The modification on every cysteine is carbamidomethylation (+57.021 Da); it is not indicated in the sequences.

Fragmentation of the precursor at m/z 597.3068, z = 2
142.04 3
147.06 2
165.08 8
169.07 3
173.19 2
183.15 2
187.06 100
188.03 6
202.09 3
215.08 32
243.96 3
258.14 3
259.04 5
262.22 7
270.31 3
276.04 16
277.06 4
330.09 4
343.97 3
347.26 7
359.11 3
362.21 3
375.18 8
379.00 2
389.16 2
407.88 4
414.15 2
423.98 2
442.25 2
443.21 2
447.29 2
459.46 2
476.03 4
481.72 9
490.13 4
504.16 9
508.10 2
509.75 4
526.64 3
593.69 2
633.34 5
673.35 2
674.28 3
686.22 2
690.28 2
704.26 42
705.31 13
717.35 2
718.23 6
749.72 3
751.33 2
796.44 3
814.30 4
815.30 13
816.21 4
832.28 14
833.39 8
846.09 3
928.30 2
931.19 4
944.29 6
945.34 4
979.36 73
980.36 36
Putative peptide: TIFQAEELDK (0.99)
Modifications: none; Mass error: +1.2 ppm; Explained intensity: 69%; Backbone bonds with an ion: 6 of 9; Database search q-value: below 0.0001; Protein: Adenylate kinase (adk, D6GQ51); Position in protein: 89-98; Taxon: Filifactor alocis
Matched peaks:
- y1, 147.06
- y3, 375.18
- y4, 504.16
- y6, 704.26
- y7, 832.28
- y8, 979.36
- b2, 215.08
- b3, 362.21
- b6, 690.28
- y6-H2O, 686.22
- y7-H2O, 814.30
- y7-NH3, 815.30
- a2, 187.06
- y8-H2O 2+ or y8-NH3 2+, 481.72
- y6 isotope, 705.31
- y7-NH3 isotope, 816.21
- y7 isotope, 833.39
- y8 isotope, 980.36

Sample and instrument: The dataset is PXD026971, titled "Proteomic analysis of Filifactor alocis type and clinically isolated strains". Sample species: Filifactor alocis. Sample conditions: material: cells; medium: fastidious anaerobe agar; time: 3 days; extract: tryptic digest (PreOmics iST). Cleaved with trypsin. Mass spectrometer: Orbitrap Fusion. Fragmentation method: HCD. Fragments were measured at unit resolution, so match them within 0.5 m/z.